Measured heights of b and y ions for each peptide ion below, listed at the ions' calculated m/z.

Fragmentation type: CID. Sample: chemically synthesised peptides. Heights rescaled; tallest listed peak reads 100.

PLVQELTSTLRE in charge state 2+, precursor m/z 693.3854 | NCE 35
211.144 12 b2
304.162 8 y2
310.213 13 b3
410.232 2 y7^2
417.246 9 y3
438.271 12 b4
518.293 19 y4
538.783 6 y9^2
567.314 19 b5
588.317 7 y10^2
605.325 42 y5
619.859 100 b11^2
644.859 17 y11^2
680.398 22 b6
706.373 57 y6
781.445 14 b7
819.457 49 y7
868.477 5 b8
948.500 47 y8
969.525 2 b9
1076.558 59 y9
1082.609 1 b10
1175.627 50 y10
1288.711 4 y11

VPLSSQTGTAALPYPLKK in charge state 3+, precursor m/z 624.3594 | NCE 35
197.128 2 b2
310.213 4 b3
373.234 18 y6^2
429.776 6 y7^2
465.295 2 y8^2
485.345 12 y4
500.813 2 y9^2
551.337 2 y10^2
579.848 4 y11^2
612.335 8 b6
648.408 2 y5
694.401 4 y13^2
737.917 18 y14^2
745.461 100 y6
781.433 54 y15^2
837.975 76 y16^2
858.545 10 y7
871.452 4 b9
886.501 24 y17^2
929.582 6 y8
942.489 8 b10
1013.526 26 b11
1126.610 8 b12

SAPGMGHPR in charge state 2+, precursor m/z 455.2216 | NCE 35
272.172 3 y2
376.187 100 y7^2
444.191 2 b5
466.252 2 y4
638.271 2 b7
654.314 1 y6
751.367 3 y7

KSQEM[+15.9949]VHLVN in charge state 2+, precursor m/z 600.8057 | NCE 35
216.134 2 b2
232.129 4 y2
345.213 3 y3
360.173 1 b6^2
429.213 47 y7^2
473.235 4 b4
482.272 11 y4
485.245 75 b8^2
493.242 3 y8^2
534.779 100 b9^2
536.758 9 y9^2
581.341 4 y5
620.271 2 b5
719.339 11 b6
728.376 5 y6
856.398 15 b7
857.419 6 y7
969.482 12 b8
1068.551 2 b9
1072.509 15 y9

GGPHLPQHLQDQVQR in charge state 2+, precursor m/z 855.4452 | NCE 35
303.178 1 y2
349.162 4 b4
462.246 27 b5
512.270 2 y8^2
530.305 16 y4
590.797 4 b11^2
624.826 2 y10^2
645.331 3 y5
654.826 7 b12^2
681.368 6 y11^2
687.357 4 b7
704.360 1 b13^2
749.897 2 y12^2
768.389 2 b14^2
773.390 6 y6
798.424 14 y13^2
824.416 10 b8
826.934 3 y14^2
886.474 6 y7
937.500 4 b9
1023.533 7 y8
1065.559 2 b10
1151.592 1 y9
1180.586 16 b11
1248.644 100 y10
1308.644 2 b12
1361.728 7 y11
1407.713 2 b13
1498.787 3 y12
1535.771 4 b14

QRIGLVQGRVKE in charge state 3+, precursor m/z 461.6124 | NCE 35
148.060 11 y1
228.140 4 b4^2
276.155 12 y2
285.167 11 b2
294.677 2 y5^2
334.216 16 b6^2
358.706 12 y6^2
375.224 3 y3
398.251 10 b3
408.240 20 y7^2
493.293 2 y9^2
504.807 18 b9^2
531.325 2 y4
549.835 4 y10^2
554.341 22 b10^2
568.357 80 b5
588.346 60 y5
618.388 100 b11^2
627.886 25 y11^2
667.425 35 b6
716.405 56 y6
795.484 1 b7
815.473 3 y7

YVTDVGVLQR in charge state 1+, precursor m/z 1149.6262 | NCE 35
416.262 1 y3
479.214 2 b4
572.352 4 y5
635.304 2 b6
671.420 100 y6
734.372 3 b7
786.447 3 y7
847.456 1 b8
887.495 1 y8